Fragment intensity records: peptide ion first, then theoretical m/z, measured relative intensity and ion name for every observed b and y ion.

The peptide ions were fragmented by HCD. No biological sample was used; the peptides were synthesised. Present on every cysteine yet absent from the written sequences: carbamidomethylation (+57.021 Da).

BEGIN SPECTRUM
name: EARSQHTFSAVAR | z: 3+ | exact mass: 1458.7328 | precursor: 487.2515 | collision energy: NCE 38
            MZ    INTENSITY %     assignment
--------------------------------------------
       175.119             40           y_1+
       246.156              9           y_2+
       345.224             13           y_3+
       355.172             26          b_6++
       357.188              7           b_3+
       405.696             18          b_7++
       416.262             25           y_4+
       444.220             10           b_4+
       479.230              3          b_8++
       503.294            100           y_5+
       522.747              3          b_9++
       572.279             78           b_5+
       650.362             74           y_6+
       665.852              1         y_12++
       709.338             16           b_6+
       751.410             40           y_7+
       810.385              1           b_7+
END SPECTRUM

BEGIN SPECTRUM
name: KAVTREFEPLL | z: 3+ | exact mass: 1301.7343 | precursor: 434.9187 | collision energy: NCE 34
            MZ    INTENSITY %     assignment
--------------------------------------------
       132.102             82           y_1+
       200.139              6           b_2+
       245.186              3           y_2+
       299.208              3           b_3+
       342.239              2           y_3+
       343.203              3          b_6++
       416.737             21          b_7++
       481.259            100          b_8++
       529.785             94          b_9++
       556.357              2           b_5+
       586.327              9         b_10++
       685.399              3           b_6+
       832.468              3           b_7+
       961.510             19           b_8+
END SPECTRUM

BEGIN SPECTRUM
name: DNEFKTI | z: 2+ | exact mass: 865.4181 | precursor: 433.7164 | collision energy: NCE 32
            MZ    INTENSITY %     assignment
--------------------------------------------
       132.102             83           y_1+
       230.077             99           b_2+
       233.150             52           y_2+
       359.120             29           b_3+
       361.245            100           y_3+
       508.313             40           y_4+
       637.356             20           y_5+
       735.331             13           b_6+
END SPECTRUM

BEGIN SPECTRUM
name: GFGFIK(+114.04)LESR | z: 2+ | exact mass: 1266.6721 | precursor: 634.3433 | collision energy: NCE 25
            MZ    INTENSITY %     assignment
--------------------------------------------
       175.119              6           y_1+
       205.097             16           b_2+
       262.119             22           b_3+
       262.151             29           y_2+
       373.711              2          y_5++
       391.194             24           y_3+
       409.187             26           b_4+
       430.253             21          y_6++
       503.788             28          y_7++
       504.278             54           y_4+
       522.271             17           b_5+
       532.298             81          y_8++
       605.833             20          y_9++
       746.416            100           y_5+
       764.409             22           b_6+
       859.500             75           y_6+
       877.493             12           b_7+
      1006.536             24           b_8+
      1063.589             36           y_8+
      1093.568              3           b_9+
END SPECTRUM

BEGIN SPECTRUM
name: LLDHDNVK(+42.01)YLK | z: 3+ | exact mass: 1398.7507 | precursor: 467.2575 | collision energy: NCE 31
            MZ    INTENSITY %     assignment
--------------------------------------------
       147.113             45           y_1+
       227.175              9           b_2+
       260.197             38           y_2+
       297.186              3          y_4++
       297.648              1          b_5++
       346.721              3          y_5++
       423.260             47           y_3+
       479.261              4           b_4+
       529.785            100          y_8++
       570.788              1          b_9++
       587.299             77          y_9++
       593.366             62           y_4+
       643.841             76         y_10++
       692.434             13           y_5+
       708.331             26           b_6+
       806.477             23           y_6+
       921.504             52           y_7+
       977.505              6           b_8+
      1058.563              5           y_8+
      1140.568              8           b_9+
      1173.590              4           y_9+
END SPECTRUM

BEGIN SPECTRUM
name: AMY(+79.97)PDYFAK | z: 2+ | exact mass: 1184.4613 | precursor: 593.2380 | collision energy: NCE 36
            MZ    INTENSITY %     assignment
--------------------------------------------
       147.113             28           y_1+
       203.085             48           b_2+
       218.150             32           y_2+
       365.218             32           y_3+
       370.684              9          y_6++
       446.115             32           b_3+
       528.282             45           y_4+
       557.719              6          y_8++
       643.309             15           y_5+
       658.194              5           b_5+
       740.361            100           y_6+
       821.258              4           b_6+
       968.326              1           b_7+
       983.391             33           y_7+
      1114.432              4           y_8+
END SPECTRUM

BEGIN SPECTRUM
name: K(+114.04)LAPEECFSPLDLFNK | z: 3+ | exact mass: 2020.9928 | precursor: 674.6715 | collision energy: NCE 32
            MZ    INTENSITY %     assignment
--------------------------------------------
       147.113             15           y_1+
       261.156             23           y_2+
       356.229             11           b_2+
       391.706             12          b_6++
       408.224             23           y_3+
       423.740             31          y_7++
       427.266             41           b_3+
       467.256              9          y_8++
       521.308             14           y_4+
       545.255              6          b_8++
       588.771              5          b_9++
       636.335             27           y_5+
       653.362             22           b_5+
       749.419             16           y_6+
       782.404             29           b_6+
       846.472            100           y_7+
       933.504             47           y_8+
       942.435             33           b_7+
      1080.572             18           y_9+
      1089.503              8           b_8+
      1176.535              8           b_9+
      1240.603              5          y_10+
END SPECTRUM

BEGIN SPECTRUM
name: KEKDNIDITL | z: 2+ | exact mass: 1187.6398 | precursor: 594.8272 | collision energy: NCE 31
            MZ    INTENSITY %     assignment
--------------------------------------------
       132.102             25           y_1+
       233.150            100           y_2+
       258.145              5           b_2+
       364.701              5          b_6++
       386.240              5           b_3+
       422.214             48          b_7++
       478.756             13          b_8++
       501.267              5           b_4+
       529.280              9          b_9++
       615.310              7           b_5+
       728.394             23           b_6+
       843.421             79           b_7+
       931.509              4           y_8+
       956.505             71           b_8+
      1057.552             10           b_9+
END SPECTRUM